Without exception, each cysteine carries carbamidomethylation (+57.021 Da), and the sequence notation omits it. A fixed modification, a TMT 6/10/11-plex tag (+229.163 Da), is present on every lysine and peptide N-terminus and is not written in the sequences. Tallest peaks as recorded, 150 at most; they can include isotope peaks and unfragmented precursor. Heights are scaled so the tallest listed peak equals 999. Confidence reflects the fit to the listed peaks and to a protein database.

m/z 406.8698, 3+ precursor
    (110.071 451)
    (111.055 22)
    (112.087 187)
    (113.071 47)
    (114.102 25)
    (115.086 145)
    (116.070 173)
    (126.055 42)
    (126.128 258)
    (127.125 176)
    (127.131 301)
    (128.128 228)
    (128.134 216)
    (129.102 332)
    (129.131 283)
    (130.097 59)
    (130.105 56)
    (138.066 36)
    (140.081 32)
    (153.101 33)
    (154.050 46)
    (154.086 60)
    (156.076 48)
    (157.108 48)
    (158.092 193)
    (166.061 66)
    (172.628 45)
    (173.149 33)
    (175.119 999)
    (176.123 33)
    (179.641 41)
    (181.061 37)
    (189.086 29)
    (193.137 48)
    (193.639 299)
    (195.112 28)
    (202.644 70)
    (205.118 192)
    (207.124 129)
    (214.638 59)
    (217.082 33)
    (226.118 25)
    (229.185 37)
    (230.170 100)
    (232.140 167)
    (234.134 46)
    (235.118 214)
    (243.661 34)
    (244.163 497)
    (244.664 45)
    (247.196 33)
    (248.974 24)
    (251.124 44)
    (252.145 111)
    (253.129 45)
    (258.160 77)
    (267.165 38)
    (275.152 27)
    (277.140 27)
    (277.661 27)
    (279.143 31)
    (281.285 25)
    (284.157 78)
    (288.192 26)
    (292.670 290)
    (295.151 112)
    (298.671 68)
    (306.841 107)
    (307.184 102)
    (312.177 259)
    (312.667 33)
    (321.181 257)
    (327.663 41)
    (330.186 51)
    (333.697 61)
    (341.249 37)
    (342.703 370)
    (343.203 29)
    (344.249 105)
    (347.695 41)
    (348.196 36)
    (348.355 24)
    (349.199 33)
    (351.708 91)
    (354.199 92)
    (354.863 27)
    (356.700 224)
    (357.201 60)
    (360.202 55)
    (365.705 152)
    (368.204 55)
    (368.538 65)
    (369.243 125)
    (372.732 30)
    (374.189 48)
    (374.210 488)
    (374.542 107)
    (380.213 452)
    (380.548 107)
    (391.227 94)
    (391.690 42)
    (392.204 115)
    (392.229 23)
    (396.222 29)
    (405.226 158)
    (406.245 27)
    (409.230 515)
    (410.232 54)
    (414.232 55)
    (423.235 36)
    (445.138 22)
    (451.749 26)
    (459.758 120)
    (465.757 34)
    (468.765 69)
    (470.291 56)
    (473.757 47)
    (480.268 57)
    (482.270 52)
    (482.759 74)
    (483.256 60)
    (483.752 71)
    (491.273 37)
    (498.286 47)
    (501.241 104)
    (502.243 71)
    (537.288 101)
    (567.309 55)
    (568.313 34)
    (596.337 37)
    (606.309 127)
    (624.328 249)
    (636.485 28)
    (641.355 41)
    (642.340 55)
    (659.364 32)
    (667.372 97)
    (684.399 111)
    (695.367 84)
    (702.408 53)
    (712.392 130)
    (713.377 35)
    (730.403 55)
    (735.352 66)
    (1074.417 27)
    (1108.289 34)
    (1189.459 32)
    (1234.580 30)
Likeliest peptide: RES(+79.97)GAPHR (99%)
Mods: phosphorylation on S3 | Monoisotopic mass: 1217.5869 Da | Mass error: +0.5 ppm | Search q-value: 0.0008 | Protein match: USP6 N-terminal-like protein (USP6NL, Q92738) | Position in protein: 403-410 | Measured neutral mass: 1217.588 Da | Order not fixed by the main ion series: none
Identified fragments: [(110.071, "imm H"), (112.087, "imm R-17"), (126.128, "tag reporter"), (127.125, "tag reporter"), (127.131, "tag reporter"), (128.128, "tag reporter"), (128.134, "tag reporter"), (129.131, "tag reporter"), (157.108, "y1-18"), (158.092, "y1-17"), (175.119, "y1"), (176.123, "y1 M+1"), (193.639, "b1^2+"), (205.118, "y3^2+"), (207.124, "int. PH-28"), (226.118, "int. GAP"), (230.170, "tag ion"), (235.118, "int. PH"), (258.160, "b2^2+"), (292.670, "b3-98^2+"), (295.151, "y2-17"), (312.177, "y2"), (321.181, "b4-98^2+"), (356.700, "b5-98^2+"), (357.201, "b5-98^2+ M+1"), (374.210, "precursor-98^3+"), (374.542, "precursor-98^3+ M+1"), (392.204, "y3-17"), (405.226, "b6-98^2+"), (409.230, "y3"), (410.232, "y3 M+1"), (473.757, "b7-98^2+"), (480.268, "y4"), (498.286, "b2-17"), (537.288, "y5"), (606.309, "y6-98"), (641.355, "b4-98"), (712.392, "b5-98"), (735.352, "y7-98")]

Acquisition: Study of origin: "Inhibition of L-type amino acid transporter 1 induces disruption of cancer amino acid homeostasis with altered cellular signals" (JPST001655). organism=Homo sapiens. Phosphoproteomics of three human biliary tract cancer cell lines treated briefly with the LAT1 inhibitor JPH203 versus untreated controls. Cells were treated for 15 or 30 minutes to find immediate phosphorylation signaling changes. The sample: material: biliary tract cancer cells; strain: KKU-100; time: 15 min; extract: Fe(III)-IMAC phosphopeptide enrichment. Protein digestion was performed with trypsin. Data were collected on Q Exactive.